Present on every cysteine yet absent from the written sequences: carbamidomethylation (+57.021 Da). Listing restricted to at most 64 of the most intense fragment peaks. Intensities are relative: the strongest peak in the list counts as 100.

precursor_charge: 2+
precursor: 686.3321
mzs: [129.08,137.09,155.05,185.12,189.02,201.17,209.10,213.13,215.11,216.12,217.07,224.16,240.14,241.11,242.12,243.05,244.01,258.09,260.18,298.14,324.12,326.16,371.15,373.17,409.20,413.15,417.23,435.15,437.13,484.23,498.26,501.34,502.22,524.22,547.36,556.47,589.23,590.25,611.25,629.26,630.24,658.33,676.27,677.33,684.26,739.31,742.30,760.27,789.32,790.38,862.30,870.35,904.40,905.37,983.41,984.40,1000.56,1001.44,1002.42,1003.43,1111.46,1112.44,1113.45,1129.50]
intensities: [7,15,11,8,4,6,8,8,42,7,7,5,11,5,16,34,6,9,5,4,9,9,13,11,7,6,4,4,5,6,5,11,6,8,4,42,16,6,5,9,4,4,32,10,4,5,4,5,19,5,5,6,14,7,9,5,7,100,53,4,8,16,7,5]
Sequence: LEQPDLSSEMSK(+8) (confidence 99%)
Molecular formula: C50[13C]6H94N12[15N]2O23S; Error: +1.3 ppm; Explained intensity: 69%; Source protein: General transcription factor 3C polypeptide 2 (GTF3C2, Q8WUA4); Protein positions: 79-90; Protein's organism: Homo sapiens; Measured neutral mass: 1370.650 Da; Stretches of unproven order: L1-E2
Ion assignments: y1 +K(+8) at 155.05 | y2 +S at 242.12 | y3 +M at 373.17 | y4 +E at 502.22 | y5 +S at 589.23 | y6 +S at 676.27 | y7 +L at 789.32 | y8 +D at 904.40 | y9 +P at 1001.44 | y9(2+) at 501.34 | y10 +Q at 1129.50 | b2 +LE at 243.05 | b3 +Q at 371.15 | b8 at 870.35 | y1-18 at 137.09 | y2-18 at 224.16 | y4-18 at 484.23 | y6-18 at 658.33 | y9-18 at 983.41 | y10-18 at 1111.46 | y10-18(2+) at 556.47 | a2 at 215.11 | b10-18 or y10-17 at 1112.44 | y5+i at 590.25 | y7+i at 790.38 | y8+i at 905.37 | y9+i at 1002.42

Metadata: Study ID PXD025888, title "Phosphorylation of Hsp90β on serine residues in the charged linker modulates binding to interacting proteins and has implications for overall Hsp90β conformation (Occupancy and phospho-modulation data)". The sample under study is from Homo sapiens. What were the spectra measured on? Orbitrap Fusion. The fragment scans are low resolution (about ±0.5 m/z).